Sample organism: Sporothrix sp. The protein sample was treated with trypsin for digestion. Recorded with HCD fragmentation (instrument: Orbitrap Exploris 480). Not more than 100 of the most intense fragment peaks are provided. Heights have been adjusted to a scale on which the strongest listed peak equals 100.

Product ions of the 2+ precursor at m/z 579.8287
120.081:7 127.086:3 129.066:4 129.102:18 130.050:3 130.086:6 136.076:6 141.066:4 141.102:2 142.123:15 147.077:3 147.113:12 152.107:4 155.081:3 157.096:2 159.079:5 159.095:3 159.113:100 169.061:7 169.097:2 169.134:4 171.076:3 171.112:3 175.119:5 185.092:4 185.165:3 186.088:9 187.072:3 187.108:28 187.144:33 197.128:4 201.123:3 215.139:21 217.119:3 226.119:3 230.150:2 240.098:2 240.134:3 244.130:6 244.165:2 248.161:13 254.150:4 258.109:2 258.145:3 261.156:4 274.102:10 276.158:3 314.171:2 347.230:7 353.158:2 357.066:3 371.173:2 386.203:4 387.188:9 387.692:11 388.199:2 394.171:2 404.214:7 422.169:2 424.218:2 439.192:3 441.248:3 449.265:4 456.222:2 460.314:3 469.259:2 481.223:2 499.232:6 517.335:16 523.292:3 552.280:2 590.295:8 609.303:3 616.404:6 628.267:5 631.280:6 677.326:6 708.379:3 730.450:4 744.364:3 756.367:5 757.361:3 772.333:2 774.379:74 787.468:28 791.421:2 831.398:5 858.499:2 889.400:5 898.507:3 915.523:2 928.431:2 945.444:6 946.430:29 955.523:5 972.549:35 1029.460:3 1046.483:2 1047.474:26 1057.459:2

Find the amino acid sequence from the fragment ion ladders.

Taking the precursor at m/z 579.8287 with its charge of 2+, we get a neutral mass of 1157.643 Da.

Reading the y ions from the C-terminus, with water plus a proton (19.018) as the start:
y1 147.113: +128.095 = K
y2 248.161: +101.048 = T
y3 347.230: +99.069 = V
y4 460.314: +113.084 = L/I
y5 517.335: +57.021 = G
y6 616.404: +99.069 = V
y7 730.450: +114.046 = N
y8 787.468: +57.018 = G
y9 915.523: +128.055 = Q
y10 972.549: +57.026 = G
Whole peptide (MH+) minus the last y ion: 186.10 = a gap, perhaps S + V

b-ion ladder, read starting at the N-terminus, from a single proton (1.007):
b2 187.108: +186.101 = a gap, perhaps S + V
b3 244.130: +57.022 = G

Together the steps give [186.101 Da]GQGNVGLVTK, with each open stretch written as its mass. I and L are not distinguished.

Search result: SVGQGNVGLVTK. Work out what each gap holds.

The gap of 186.101 is SV, calculated 186.100.
The peptide's calculated mass is 1157.640 Da.

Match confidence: 99%
Annotated peaks: [(159.11, "a(2)"), (972.55, "y(10)"), (787.47, "y(8)"), (187.11, "b(2)"), (129.10, "y(1)-H2O"), (517.34, "y(5)"), (248.16, "y(2)"), (147.11, "y(1)"), (347.23, "y(3)"), (616.40, "y(6)"), (130.09, "y(1)-NH3"), (244.13, "b(3)"), (955.52, "y(10)-NH3"), (730.45, "y(7)"), (449.27, "y(9)-H2O 2+"), (226.12, "b(3)-H2O"), (898.51, "y(9)-NH3"), (460.31, "y(4)"), (169.10, "b(2)-H2O"), (230.15, "y(2)-H2O"), (915.52, "y(9)")]